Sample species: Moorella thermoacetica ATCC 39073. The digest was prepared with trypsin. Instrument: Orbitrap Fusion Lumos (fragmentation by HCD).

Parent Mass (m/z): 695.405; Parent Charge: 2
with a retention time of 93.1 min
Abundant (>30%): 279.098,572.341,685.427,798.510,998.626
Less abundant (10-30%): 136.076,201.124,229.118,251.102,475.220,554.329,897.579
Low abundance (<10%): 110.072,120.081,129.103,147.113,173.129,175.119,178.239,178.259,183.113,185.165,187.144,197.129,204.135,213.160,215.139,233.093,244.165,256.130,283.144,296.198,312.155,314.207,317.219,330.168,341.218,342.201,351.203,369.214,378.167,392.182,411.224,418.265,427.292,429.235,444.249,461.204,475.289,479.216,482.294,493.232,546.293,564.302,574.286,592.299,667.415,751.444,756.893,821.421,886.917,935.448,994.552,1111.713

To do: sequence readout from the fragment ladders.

Charge 2+ and m/z 695.405 put the neutral mass of the precursor at 1388.795 Da.

From a start of water plus a proton (19.018), the y ions read from the C-terminal end:
y1 147.113: +128.095 = K
y2 204.135: +57.022 = G
y3 317.219: +113.084 = L/I
y4 418.265: +101.046 = T
y5 475.289: +57.024 = G
y6 572.341: +97.052 = P
y7 685.427: +113.086 = L/I
y8 798.510: +113.083 = L/I
y9 897.579: +99.069 = V
y10 998.626: +101.047 = T
y11 1111.713: +113.087 = L/I
The last y ion falls 278.09 short of MH+, which corresponds to tentatively D + Y, or F + M, or M + M(+15.99), order unknown

b ladder as read from the N-terminus, with a proton (1.007) as the base:
b2 279.098: +278.091 = tentatively D + Y, or F + M, or M + M(+15.99), order unknown
b3 392.182: +113.084 = L/I
b4 493.232: +101.050 = T
b5 592.299: +99.067 = V

Together the steps give <278.091>LTVLLPGTLGK, with each open stretch written as its mass. Any L could be I.

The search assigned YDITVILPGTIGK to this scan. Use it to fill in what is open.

- YD: calculated 278.090, observed 278.091
The peptide's calculated mass is 1388.792 Da.

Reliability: confident
Matched peaks:
- y1-H2O, 129.103
- Y immonium, 136.076
- y1, 147.113
- TV-CO internal, 173.129
- TV-H2O internal, 183.113
- VI-CO internal, 185.165
- IT-CO internal, 187.144
- IT-H2O internal, 197.129
- TV internal, 201.124
- y2, 204.135
- VI internal, 213.160
- IT internal, 215.139
- DI internal, 229.118
- a2, 251.102
- PGT internal, 256.130
- b2, 279.098
- ITV-H2O internal, 296.198
- DIT-H2O internal, 312.155
- ITV internal, 314.207
- y3, 317.219
- DIT internal, 330.168
- LPGT internal, 369.214
- b3, 392.182
- y4, 418.265
- ITVI internal, 427.292
- DITV internal, 429.235
- b4-H2O, 475.220
- y5, 475.289
- b4, 493.232
- y6-H2O, 554.329
- a5, 564.302
- y6, 572.341
- b5-H2O, 574.286
- b5, 592.299
- y7-H2O, 667.415
- y7, 685.427
- y8, 798.510
- y9, 897.579
- y10, 998.626
- y11, 1111.713